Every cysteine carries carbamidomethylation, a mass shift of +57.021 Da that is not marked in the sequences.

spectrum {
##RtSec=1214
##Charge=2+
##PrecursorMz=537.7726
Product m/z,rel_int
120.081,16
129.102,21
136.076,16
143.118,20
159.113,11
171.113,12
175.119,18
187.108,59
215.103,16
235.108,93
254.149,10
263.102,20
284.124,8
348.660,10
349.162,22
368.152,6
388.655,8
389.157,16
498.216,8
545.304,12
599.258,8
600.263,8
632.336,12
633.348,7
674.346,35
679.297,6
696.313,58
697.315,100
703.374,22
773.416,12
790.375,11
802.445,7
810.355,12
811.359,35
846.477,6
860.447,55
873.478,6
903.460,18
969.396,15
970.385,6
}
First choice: DVSVEELQR
Conf.: 0.99
Molecular formula: C44H75N13O18
Calculated mass: 1073.5353 Da
Precursor mass error: -4.3 ppm
Share of listed intensity explained: 26%
Peaks accounted for: y1 = 175.12; a2 = 187.11; b2 = 215.10; b3-H2O = 284.12; y4 = 545.30; y5 = 674.35; y6 = 773.42; y7 = 860.45
Likely co-fragmented peptide: DFNPTCYR (2+), giving b2 = 263.10; y3 = 498.22; y4 = 599.26; y5 = 696.31; y6 = 810.36

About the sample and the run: This one is from Scophthalmus maximus. Conditions of this sample: material: liver lipid droplets; time: 48 hours post-injection; treatment: PBS injection (control). Proteolysis was carried out with trypsin. Instrument = Q Exactive HF; fragmentation = HCD.